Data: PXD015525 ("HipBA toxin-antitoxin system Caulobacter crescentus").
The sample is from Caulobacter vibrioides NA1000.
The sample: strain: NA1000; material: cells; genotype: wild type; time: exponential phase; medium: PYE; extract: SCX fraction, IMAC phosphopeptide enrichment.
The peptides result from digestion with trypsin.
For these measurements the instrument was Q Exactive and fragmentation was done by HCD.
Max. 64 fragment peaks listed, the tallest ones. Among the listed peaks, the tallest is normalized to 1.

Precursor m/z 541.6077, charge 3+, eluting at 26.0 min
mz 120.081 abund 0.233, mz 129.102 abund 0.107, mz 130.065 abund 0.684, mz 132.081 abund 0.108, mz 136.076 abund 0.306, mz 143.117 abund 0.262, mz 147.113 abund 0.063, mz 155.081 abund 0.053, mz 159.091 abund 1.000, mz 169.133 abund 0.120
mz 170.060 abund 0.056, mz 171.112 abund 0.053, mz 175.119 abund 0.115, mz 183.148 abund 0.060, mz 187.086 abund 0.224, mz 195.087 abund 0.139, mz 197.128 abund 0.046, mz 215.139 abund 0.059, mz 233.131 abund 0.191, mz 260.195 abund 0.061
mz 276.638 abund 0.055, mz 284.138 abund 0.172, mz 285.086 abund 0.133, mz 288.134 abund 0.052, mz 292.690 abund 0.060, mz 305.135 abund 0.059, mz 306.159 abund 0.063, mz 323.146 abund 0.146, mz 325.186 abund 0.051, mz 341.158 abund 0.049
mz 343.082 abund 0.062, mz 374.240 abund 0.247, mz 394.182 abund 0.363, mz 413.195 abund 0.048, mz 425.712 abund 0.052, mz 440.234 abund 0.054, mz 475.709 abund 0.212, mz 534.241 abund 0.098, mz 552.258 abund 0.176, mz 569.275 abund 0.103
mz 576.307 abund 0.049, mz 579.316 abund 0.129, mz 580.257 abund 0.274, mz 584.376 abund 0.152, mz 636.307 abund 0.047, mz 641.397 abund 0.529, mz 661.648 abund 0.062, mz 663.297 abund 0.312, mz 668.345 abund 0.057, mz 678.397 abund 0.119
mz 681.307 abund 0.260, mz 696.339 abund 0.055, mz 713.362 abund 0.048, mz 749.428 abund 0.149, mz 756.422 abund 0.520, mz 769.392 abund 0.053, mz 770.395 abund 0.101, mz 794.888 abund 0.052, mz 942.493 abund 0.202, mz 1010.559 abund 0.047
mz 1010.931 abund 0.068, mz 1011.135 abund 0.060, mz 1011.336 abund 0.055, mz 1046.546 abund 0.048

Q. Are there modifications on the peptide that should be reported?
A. No modification to report.

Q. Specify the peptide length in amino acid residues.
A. Length: 14 residues.

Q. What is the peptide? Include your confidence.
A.
#1 HGQAWTWDGPINLK	confident, 99%

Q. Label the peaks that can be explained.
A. {"129.102": "y1-H2O", "147.113": "y1", "155.081": "internal GP", "159.091": "imm(W)", "195.087": "b2", "260.195": "y2", "288.134": "internal WT", "292.690": "y5++", "305.135": "b3-H2O", "323.146": "b3", "325.186": "internal PIN", "341.158": "b6++", "374.240": "y3", "394.182": "b4", "580.257": "b5", "584.376": "y5", "641.397": "y6", "663.297": "b6-H2O", "681.307": "b6", "756.422": "y7", "942.493": "y8"}